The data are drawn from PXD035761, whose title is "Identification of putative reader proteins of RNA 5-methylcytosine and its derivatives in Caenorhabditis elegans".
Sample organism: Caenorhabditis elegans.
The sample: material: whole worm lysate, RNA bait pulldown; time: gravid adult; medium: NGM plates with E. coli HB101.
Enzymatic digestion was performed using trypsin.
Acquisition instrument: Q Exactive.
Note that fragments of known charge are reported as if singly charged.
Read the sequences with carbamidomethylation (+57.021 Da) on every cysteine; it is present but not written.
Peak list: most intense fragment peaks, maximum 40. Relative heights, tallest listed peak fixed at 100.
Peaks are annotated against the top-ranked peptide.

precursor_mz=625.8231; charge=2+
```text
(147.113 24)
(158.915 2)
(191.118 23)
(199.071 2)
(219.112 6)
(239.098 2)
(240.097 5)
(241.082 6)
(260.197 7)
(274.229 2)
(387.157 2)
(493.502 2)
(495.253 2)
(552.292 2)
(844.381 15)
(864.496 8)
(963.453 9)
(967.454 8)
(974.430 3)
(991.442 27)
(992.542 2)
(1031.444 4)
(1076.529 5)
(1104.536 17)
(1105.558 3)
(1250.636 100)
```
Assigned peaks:
mz,ion
147.113,y1 +K
260.197,y2 +L
864.496,y7
992.542,y8 +Q
387.157,b3 +[Acetyl]-SEQ
844.381,b7
991.442,b8 +F
1104.536,b9 +L
552.292,y9-H2O++
241.082,b2-H2O
974.430,b8-NH3
963.453,a8
1250.636,prec
Plausible peptides:
- [Acetyl]-SEQTERAFLK, confident, 99%
Calculated monoisotopic mass: 1249.6303 Da; Matched intensity: 77%; Bonds covered: 5 of 9; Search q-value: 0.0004; From protein: Small ribosomal subunit protein uS17 (rps-11, Q20206); Organism: Caenorhabditis elegans